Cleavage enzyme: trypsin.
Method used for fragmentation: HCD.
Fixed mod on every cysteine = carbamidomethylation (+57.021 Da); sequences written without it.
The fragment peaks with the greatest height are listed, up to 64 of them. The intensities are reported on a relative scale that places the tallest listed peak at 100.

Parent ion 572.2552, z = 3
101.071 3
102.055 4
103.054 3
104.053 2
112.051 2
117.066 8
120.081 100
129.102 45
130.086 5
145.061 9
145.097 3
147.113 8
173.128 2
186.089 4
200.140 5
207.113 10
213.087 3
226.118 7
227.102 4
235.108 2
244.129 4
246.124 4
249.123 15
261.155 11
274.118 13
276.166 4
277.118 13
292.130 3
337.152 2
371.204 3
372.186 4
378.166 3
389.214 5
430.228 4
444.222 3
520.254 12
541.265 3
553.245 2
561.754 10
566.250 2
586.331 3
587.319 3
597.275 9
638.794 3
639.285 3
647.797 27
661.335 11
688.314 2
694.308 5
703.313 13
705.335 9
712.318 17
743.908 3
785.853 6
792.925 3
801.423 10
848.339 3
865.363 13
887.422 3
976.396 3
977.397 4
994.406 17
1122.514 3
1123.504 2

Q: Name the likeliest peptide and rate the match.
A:
1. GSFETAKECGQMQNK	almost certain

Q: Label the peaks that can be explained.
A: imm Q (101.071) | imm E (102.055) | imm M (104.053) | a2 (117.066) | imm F (120.081) | y1-H2O (129.102) | y1-NH3 (130.086) | b2 (145.061) | y1 (147.113) | GQ internal (186.089) | AK internal (200.140) | SF-CO internal (207.113) | SF internal (235.108) | y2-NH3 (244.129) | FE-CO internal (249.123) | y2 (261.155) | b3-H2O (274.118) | FE internal (277.118) | b3 (292.130) | y3-H2O (371.204) | y3-NH3 (372.186) | FET internal (378.166) | y3 (389.214) | ETAK internal (430.228) | y4 (520.254) | y9-NH3²⁺ (553.245) | y9²⁺ (561.754) | parent-H2O³⁺ (566.250) | y10²⁺ (597.275) | y11-H2O²⁺ (638.794) | y11-NH3²⁺ (639.285) | y11²⁺ (647.797) | y6-NH3 (688.314) | y12-H2O²⁺ (703.313) | y6 (705.335) | y12²⁺ (712.318) | y13²⁺ (785.853) | y7-NH3 (848.339) | y7 (865.363) | y8-H2O (976.396) | y8 (994.406)

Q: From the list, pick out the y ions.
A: y1, y2, y3, y4, y6, y7, y8, y9, y10, y11, y12 and y13.

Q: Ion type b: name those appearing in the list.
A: b2 and b3.

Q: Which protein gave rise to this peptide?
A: UBX domain-containing protein 7 (UBXN7, O94888), residues 152 to 166.

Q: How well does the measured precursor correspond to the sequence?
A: With a calculated m/z of 572.2556, the error comes to -0.7 ppm.